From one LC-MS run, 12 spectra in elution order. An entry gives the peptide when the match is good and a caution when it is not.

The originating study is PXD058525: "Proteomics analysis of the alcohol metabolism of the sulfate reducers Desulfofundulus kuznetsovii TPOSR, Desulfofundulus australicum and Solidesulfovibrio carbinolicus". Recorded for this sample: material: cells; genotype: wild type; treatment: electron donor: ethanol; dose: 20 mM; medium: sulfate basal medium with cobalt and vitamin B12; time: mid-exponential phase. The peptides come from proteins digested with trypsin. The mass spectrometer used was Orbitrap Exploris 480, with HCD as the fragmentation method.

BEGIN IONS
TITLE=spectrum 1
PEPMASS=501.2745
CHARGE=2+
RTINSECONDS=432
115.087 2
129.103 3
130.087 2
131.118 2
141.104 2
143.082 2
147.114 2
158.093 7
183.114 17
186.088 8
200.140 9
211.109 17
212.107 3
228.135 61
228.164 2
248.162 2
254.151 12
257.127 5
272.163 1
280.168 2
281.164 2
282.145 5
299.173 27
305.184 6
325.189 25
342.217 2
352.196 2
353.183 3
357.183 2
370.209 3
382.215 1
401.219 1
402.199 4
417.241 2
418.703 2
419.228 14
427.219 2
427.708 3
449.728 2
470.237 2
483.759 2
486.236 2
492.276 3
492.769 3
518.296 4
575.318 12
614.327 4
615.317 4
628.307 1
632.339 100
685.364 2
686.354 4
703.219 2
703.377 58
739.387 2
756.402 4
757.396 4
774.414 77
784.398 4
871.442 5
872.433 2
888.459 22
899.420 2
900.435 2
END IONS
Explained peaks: 147.114 y1 +K | 248.162 y2 +T | 305.184 y3 +G | 419.228 y4 +N | 518.296 y5 +V | 575.318 y6 +G | 632.339 y7 +G | 703.377 y8 +A | 352.196 y8(2+) | 774.414 y9 +A | 888.459 y10 +N | 228.135 b2 +LN | 299.173 b3 +A | 370.209 b4 +A | 129.103 y1-18 | 130.087 y1-17 | 401.219 y4-18 | 402.199 y4-17 | 614.327 y7-18 | 615.317 y7-17 | 685.364 y8-18 | 686.354 y8-17 | 756.402 y9-18 | 211.109 b2-17 | 281.164 b3-18 | 282.145 b3-17 | 353.183 b4-17 | 200.140 a2 | 342.217 a4 | 115.087 AA-28 internal | 143.082 AA internal | 158.093 NA-28 internal | 186.088 NA internal | 257.127 NAA internal
Candidates, best first:
1. LNAAGGVNGTK	99%
Modified residues: none
Chemical formula: C41H72N14O15
Explained intensity: 81%
Protein match: Branched-chain amino acid ABC transporter substrate-binding protein (C3Y92_17535, A0A4P6HNW2)
Observed mass: 1000.534 Da
Residues whose order the peaks leave open: none

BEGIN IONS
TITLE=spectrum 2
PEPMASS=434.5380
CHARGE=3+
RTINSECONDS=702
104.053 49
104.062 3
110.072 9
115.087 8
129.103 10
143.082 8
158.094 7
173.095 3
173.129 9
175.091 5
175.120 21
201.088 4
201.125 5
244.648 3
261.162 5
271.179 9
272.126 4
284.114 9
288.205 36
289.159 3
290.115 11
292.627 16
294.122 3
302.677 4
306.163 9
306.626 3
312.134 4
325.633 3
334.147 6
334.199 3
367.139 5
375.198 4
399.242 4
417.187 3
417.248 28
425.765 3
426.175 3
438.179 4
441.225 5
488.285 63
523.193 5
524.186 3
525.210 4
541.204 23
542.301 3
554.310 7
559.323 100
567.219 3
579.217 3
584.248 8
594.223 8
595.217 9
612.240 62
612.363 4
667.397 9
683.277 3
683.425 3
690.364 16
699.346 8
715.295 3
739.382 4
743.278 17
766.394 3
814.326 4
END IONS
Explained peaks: 175.120 y1 +R | 288.205 y2 +L | 417.248 y3 +E | 488.285 y4 +A | 244.648 y4(2+) | 559.323 y5 +A | 690.364 y6 +M | 312.134 b3 +SSH | 426.175 b4 +N | 541.204 b5 +D | 612.240 b6 +A | 306.626 b6(2+) | 743.278 b7 +M | 814.326 b8 +A | 158.094 y1-17 | 271.179 y2-17 | 542.301 y5-17 | 294.122 b3-18 | 523.193 b5-18 | 595.217 b6-17 | 584.248 a6 | 115.087 AA-28 internal | 143.082 AA internal | 173.095 AE-28 internal | 201.088 AE internal | 272.126 AAE internal | 367.139 HND internal | 438.179 HNDA internal | 104.053 imm. M | 110.072 imm. H
Candidates, best first:
1. SSHNDAMAAELR	99%
Modified residues: none
Chemical formula: C51H84N18O20S
Explained intensity: 74%
Protein match: DUF883 domain-containing protein (C3Y92_00885, A0A4P6HJA3)
Observed mass: 1300.592 Da
Residues whose order the peaks leave open: S1-H3

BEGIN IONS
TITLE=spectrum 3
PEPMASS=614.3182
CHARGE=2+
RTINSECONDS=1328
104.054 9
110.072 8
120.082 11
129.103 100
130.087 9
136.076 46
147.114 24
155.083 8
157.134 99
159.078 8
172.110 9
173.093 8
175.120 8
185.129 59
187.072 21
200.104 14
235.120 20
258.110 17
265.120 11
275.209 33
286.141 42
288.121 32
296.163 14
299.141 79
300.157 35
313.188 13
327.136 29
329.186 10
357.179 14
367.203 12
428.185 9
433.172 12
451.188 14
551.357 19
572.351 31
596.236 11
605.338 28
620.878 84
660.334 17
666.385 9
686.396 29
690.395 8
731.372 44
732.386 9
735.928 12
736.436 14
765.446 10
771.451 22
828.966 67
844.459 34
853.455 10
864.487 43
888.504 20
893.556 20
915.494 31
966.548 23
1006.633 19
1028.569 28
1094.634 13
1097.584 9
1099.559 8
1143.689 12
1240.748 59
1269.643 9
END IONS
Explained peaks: none made
Candidates, best first: no confident match
Observed mass: 1226.622 Da
Several fragments fit a peptide of similar m/z: LADAVMPHLKVDYIKK (3+, m/z 614.35): 147.114 y1 | 185.129 b2 | 275.209 y2 | 300.157 b3 | 551.357 y4 | 666.385 y5 | 765.446 y6 | 1006.633 y8 | 1143.689 y9 | 1240.748 y10

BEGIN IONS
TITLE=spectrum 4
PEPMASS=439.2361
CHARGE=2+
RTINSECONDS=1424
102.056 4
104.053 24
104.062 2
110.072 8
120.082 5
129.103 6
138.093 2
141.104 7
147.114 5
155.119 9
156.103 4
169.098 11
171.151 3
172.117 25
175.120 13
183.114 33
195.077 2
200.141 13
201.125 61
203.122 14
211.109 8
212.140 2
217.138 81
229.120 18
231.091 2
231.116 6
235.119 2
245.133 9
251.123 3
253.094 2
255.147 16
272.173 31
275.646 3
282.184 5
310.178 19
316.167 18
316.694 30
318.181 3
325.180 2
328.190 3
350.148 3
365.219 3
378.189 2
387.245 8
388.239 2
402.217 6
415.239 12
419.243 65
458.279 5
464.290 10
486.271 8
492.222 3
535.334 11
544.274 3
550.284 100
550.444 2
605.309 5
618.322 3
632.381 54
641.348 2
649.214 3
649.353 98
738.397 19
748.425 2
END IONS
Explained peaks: 175.120 y1 +R | 272.173 y2 +P | 419.243 y3 +F | 550.284 y4 +M | 275.646 y4(2+) | 649.353 y5 +V | 325.180 y5(2+) | 748.425 y6 +V | 229.120 b2 +EV | 328.190 b3 +V | 255.147 y2-17 | 402.217 y3-17 | 211.109 b2-18 | 310.178 b3-18 | 102.056 a1 | 201.125 a2 | 203.122 VM-28 internal | 231.116 VM internal | 378.189 VMF internal | 104.053 imm. M | 120.082 imm. F
Candidates, best first:
1. EVVMFPR	99%
Modified residues: none
Chemical formula: C40H64N10O10S
Explained intensity: 53%
Protein match: Lon protease (lon, A0A4P6HRY7)
Observed mass: 876.458 Da
Residues whose order the peaks leave open: none

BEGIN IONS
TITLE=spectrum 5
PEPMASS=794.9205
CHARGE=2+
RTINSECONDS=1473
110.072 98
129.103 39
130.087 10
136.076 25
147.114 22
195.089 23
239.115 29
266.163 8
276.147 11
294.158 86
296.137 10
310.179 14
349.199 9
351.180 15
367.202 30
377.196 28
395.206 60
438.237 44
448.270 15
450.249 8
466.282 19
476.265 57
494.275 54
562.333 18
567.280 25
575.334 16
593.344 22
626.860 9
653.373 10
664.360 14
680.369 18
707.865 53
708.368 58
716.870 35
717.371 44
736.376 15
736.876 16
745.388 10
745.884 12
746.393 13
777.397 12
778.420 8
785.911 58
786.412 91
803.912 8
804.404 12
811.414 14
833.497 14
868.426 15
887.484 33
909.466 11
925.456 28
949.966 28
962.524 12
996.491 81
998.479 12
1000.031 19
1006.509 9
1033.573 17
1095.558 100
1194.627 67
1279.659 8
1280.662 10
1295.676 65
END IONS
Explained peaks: 147.114 y1 +K | 310.179 y2 +Y | 367.202 y3 +G | 438.237 y4 +A | 567.280 y5 +E | 680.369 y6 +L | 811.414 y7 +M | 925.456 y8 +N | 996.491 y9 +A | 1095.558 y10 +V | 1194.627 y11 +V | 1295.676 y12 +T | 716.870 y13(2+) +H | 745.388 y14(2+) +G | 294.158 b3 +VGH | 395.206 b4 +T | 494.275 b5 +V | 593.344 b6 +V | 778.420 b8 +AN | 909.466 b9 +M | 1279.659 b13 | 130.087 y1-17 | 707.865 y13-18(2+) | 736.376 y14-18(2+) | 736.876 y14-17(2+) | 276.147 b3-18 | 377.196 b4-18 | 476.265 b5-18 | 575.334 b6-18 | 129.103 a2 | 266.163 a3 | 466.282 a5 | 785.911 prec-18(2+) | 195.089 GH internal | 239.115 HT internal | 296.137 GHT internal | 110.072 imm. H | 136.076 imm. Y | 708.368 y13-18(2+) iso1 | 717.371 y13(2+) iso1 | 745.884 y14(2+) iso1 | 786.412 prec-18(2+) iso1 | 1280.662 b13 iso1
Candidates, best first:
1. VGHTVVANMLEAGYK	99%
Modified residues: none
Chemical formula: C70H113N19O21S
Explained intensity: 83%
Protein match: Acyl-CoA synthetase (C3Y92_09500, A0A4P6HLJ4)
Observed mass: 1587.826 Da
Residues whose order the peaks leave open: none

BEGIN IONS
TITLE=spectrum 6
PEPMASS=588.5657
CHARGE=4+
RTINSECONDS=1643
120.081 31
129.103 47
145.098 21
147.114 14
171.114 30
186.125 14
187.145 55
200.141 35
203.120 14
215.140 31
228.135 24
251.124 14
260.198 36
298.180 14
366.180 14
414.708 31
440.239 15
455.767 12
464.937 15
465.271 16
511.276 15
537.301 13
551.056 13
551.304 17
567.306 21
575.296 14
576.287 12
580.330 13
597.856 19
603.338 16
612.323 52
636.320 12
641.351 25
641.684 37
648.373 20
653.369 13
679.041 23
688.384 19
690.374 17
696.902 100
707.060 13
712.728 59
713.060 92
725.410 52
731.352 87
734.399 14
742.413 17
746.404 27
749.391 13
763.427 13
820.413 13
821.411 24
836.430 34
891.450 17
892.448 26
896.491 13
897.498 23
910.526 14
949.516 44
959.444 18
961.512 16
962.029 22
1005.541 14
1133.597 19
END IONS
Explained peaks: 147.114 y1 +K | 260.198 y2 +L | 597.856 y11(2+) | 648.373 y12(2+) +T | 696.902 y13(2+) +P | 464.937 y13(3+) | 731.352 b7 | 366.180 b7(2+) | 414.708 b8(2+) +P | 959.444 b9 +M | 129.103 y1-18 | 688.384 y13-17(2+) | 120.081 imm. F | 465.271 y13(3+) iso1
Candidates, best first:
1. SDRPAFGPMPTGPLAVREPDLK	90%
Modified residues: none
Chemical formula: C104H167N29O31S
Explained intensity: 28%
Protein match: 2-oxoacid ferredoxin oxidoreductase (C3Y92_08005, A0A4P6HJB0)
Observed mass: 2350.234 Da
Residues whose order the peaks leave open: S1-G7, G12-D20
Likely also present: LTTLDEAVRADLAAGKLTAGHAR (4+, m/z 588.33): 215.140 b2 | 440.239 y4 | 511.276 y5 | 612.323 y6 | 725.410 y7 | 910.526 y9

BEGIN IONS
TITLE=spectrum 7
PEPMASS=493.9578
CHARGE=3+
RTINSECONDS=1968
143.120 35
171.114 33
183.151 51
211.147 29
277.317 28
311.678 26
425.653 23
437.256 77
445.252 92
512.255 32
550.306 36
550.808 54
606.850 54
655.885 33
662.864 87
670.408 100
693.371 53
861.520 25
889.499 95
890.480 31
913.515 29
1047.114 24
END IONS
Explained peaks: 670.408 y5 | 913.515 y7 +DK | 550.306 y8(2+) +W | 606.850 y9(2+) +L | 437.256 y10(3+) +P | 171.114 b2 +VA | 889.499 b8-18 | 890.480 b8-17 | 445.252 b8-18(2+) | 143.120 a2 | 183.151 PL-28 internal | 211.147 PL internal | 512.255 PLWD internal
Candidates, best first:
1. VAPLWDKPWLVR	90%
Modified residues: none
Chemical formula: C73H110N18O15
Explained intensity: 66%
Protein match: Uncharacterized protein (C3Y92_08900, A0A4P6HKZ7)
Observed mass: 1478.852 Da
Residues whose order the peaks leave open: V1-A2, D6-K7, P8-R12

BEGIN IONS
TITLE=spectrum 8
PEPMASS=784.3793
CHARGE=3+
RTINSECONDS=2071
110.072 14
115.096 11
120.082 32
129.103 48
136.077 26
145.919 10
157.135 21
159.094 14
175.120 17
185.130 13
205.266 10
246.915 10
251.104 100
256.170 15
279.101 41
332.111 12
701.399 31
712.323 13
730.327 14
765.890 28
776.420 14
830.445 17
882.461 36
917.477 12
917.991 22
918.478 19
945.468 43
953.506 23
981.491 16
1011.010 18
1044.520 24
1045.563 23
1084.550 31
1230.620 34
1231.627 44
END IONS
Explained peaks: 175.120 y1 +R | 701.399 y6 | 830.445 y7 +E | 945.468 y8 +D | 1230.620 y10 +WV | 279.101 b2 +DY | 251.104 a2 | 332.111 TDD internal | 136.077 imm. Y | 159.094 imm. W | 1231.627 y10 iso1
Candidates, best first:
1. DYLTDDVGEIWVDEPETAKR	90%
Modified residues: none
Chemical formula: C103H155N25O38
Explained intensity: 44%
Protein match: Ribonuclease G (C3Y92_07700, A0A4P6I5T2)
Observed mass: 2350.116 Da
Residues whose order the peaks leave open: D1-Y2, L3-I10, W11-V12, P15-K19

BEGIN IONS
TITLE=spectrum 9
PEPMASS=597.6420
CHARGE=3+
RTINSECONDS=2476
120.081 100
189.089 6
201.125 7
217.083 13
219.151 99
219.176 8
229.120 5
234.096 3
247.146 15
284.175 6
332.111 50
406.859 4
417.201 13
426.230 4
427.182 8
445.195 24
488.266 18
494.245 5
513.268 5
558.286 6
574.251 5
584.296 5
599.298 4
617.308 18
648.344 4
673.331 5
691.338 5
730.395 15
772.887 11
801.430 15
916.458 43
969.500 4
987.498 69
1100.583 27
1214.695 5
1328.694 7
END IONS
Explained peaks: 284.175 y2 +HK | 488.266 y4 +FG | 617.308 y5 +E | 730.395 y6 +L | 801.430 y7 +A | 916.458 y8 +D | 987.498 y9 +A | 1100.583 y10 +L | 1328.694 y12 +DL | 772.887 y14(2+) +SE | 247.146 b2 +FV | 691.338 b6 | 599.298 y5-18 | 673.331 b6-18 | 219.151 a2 | 189.089 SE-28 internal | 201.125 DL-28 internal | 217.083 SE internal | 229.120 DL internal | 332.111 SED internal | 445.195 SEDL internal | 120.081 imm. F
Candidates, best first:
1. FVSEDLLADALEFGHK	99%
Modified residues: none
Chemical formula: C82H123N19O26
Explained intensity: 88%
Protein match: Polyribonucleotide nucleotidyltransferase (pnp, A0A4V0YQN0)
Observed mass: 1789.904 Da
Residues whose order the peaks leave open: F1-V2, S3-E4, D5-L6, F13-G14, H15-K16

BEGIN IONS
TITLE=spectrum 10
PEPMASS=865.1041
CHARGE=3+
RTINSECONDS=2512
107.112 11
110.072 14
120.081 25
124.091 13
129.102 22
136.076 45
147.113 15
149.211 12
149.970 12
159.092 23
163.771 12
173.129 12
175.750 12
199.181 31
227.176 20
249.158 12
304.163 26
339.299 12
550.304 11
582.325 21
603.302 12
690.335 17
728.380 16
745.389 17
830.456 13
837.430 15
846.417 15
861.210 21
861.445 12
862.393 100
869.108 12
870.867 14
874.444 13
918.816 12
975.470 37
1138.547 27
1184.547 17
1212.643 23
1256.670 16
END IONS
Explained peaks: 304.163 y2 +ER | 603.302 y5 +ALD | 690.335 y6 +S | 862.393 y8 +GD | 975.470 y9 +I | 1138.547 y10 +Y | 227.176 b2 +IL | 874.444 b7 | 550.304 b9(2+) +PK | 728.380 b13(2+) | 199.181 a2 | 582.325 PKDAVA internal | 120.081 imm. F | 136.076 imm. Y | 159.092 imm. W
Candidates, best first:
1. ILADWQFPKDAVAYIGDSALDER	90%
Modified residues: none
Chemical formula: C118H177N29O37
Explained intensity: 55%
Protein match: phosphoglycolate phosphatase (C3Y92_10445, A0A4V0YQV5)
Observed mass: 2592.290 Da
Residues whose order the peaks leave open: A3-F7, P8-K9, D10-A13, G16-D17, A19-D21, E22-R23

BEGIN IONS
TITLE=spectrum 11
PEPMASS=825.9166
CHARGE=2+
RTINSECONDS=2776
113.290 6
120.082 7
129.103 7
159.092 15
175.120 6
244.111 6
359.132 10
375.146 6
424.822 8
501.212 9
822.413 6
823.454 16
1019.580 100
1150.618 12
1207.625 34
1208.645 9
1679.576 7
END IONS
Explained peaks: 175.120 y1 +R | 823.454 y7 | 1019.580 y9 +PV | 1150.618 y10 +M | 501.212 b5 | 244.111 WG internal | 159.092 imm. W
Candidates, best first:
1. AADWGMPVLAMVYAR	90%
Modified residues: none
Chemical formula: C75H115N19O19S2
Explained intensity: 62%
Protein match: 2-amino-3,7-dideoxy-D-threo-hept-6-ulosonate synthase (C3Y92_17720, A0A4P6HNZ3)
Observed mass: 1649.819 Da
Residues whose order the peaks leave open: A1-G5, P7-V8, L9-A14

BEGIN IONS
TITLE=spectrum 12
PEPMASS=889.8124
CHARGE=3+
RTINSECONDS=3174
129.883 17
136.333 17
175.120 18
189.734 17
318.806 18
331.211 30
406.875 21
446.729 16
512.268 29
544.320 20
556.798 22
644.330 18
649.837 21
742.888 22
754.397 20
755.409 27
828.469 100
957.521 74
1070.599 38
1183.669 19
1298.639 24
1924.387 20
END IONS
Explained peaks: 175.120 y1 +R | 331.211 y3 +GV | 544.320 y5 +NV | 828.469 y8 +GLN | 957.521 y9 +E | 1070.599 y10 +L | 1183.669 y11 +L | 754.397 b7 | 556.798 b11(2+) | 1298.639 b13 +AD | 649.837 b13(2+) | 742.888 b15(2+) +VS | 512.268 b10-18(2+)
Candidates, best first:
1. SHLMSVVSSLAADVSLLEGLNNVGVR	90%
Modified residues: none
Chemical formula: C114H195N33O38S
Explained intensity: 72%
Protein match: ATPase (C3Y92_05965, A0A4P6HI36)
Observed mass: 2666.415 Da
Residues whose order the peaks leave open: S1-V7, S8-A11, A12-D13, V14-S15, G19-N21, N22-V23, G24-V25